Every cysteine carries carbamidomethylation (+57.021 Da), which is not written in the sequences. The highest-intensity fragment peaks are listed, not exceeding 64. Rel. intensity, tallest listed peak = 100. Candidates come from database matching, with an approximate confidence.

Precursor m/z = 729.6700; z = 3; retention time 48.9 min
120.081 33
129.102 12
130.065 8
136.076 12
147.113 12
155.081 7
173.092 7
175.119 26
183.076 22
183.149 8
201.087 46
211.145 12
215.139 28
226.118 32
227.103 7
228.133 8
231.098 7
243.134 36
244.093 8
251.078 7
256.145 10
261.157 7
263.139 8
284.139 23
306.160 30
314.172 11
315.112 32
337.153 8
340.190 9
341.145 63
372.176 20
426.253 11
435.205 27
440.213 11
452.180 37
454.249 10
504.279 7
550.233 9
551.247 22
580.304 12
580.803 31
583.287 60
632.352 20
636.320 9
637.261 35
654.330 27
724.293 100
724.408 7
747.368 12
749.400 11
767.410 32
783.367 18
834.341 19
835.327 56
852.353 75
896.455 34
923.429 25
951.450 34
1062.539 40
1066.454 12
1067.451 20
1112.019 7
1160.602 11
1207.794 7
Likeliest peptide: EALPWGLEPQDVQSSDEMR
Estimated confidence: almost certain
Mass error: -3.1 ppm | Share of listed intensity explained: 65% | Bonds covered: 13 of 18 | Observed mass: 2185.988 Da | Order taken from the database: E1-A2, P4-G6, P9-Q10, D11-V12
What each peak is:
ion	m/z
y1	175.119
y2	306.160
y3	435.205
y4	550.233
y5	637.261
y6	724.293
y7	852.353
y9	1066.454
b2	201.087
b3	314.172
b6	654.330
b7	767.410
b8	896.455
y7-H2O	834.341
y7-NH3	835.327
b2-H2O	183.076
b6-H2O	636.320
b7-H2O	749.400
a2	173.092
internal LP-CO	183.149
internal LP	211.145
internal LE-CO	215.139
internal PQ	226.118
internal EP	227.103
internal VQ	228.133
internal LE	243.134
internal QD	244.093
internal PW-CO	256.145
internal PW	284.139
internal LEP	340.190
internal PQD	341.145
internal PQDV	440.213
internal LPWG	454.249
internal PWGLE	583.287

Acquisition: The sample originates from Homo sapiens. Proteins were cut into peptides with trypsin. Fragmentation mode: HCD.